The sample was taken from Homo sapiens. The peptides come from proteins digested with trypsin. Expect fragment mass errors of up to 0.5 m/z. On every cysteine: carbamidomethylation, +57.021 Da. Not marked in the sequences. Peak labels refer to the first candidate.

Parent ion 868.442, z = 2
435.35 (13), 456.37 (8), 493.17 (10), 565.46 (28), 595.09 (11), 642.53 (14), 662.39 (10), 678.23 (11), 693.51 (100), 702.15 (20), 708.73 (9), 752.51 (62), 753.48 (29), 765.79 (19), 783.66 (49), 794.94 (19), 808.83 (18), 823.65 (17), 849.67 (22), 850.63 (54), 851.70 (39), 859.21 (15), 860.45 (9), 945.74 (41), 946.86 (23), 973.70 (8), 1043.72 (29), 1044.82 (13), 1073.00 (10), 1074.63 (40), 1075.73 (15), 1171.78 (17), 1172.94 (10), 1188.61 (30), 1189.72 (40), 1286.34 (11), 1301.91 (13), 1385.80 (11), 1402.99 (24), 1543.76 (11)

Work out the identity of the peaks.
[(435.35, "b4"), (565.46, "y4"), (595.09, "y9^2"), (642.53, "y10-18^2"), (662.39, "b6"), (693.51, "y5"), (702.15, "y11^2"), (783.66, "y12^2"), (808.83, "y6"), (945.74, "y7"), (946.86, "y7 13C"), (1043.72, "b9"), (1044.82, "b9 13C"), (1074.63, "y8"), (1075.73, "y8 13C"), (1171.78, "b10"), (1172.94, "b10 13C"), (1188.61, "y9"), (1301.91, "y10"), (1385.80, "y11-17"), (1402.99, "y11")]

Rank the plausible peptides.
GIYTLNEHDKYNIR (prob. 99%)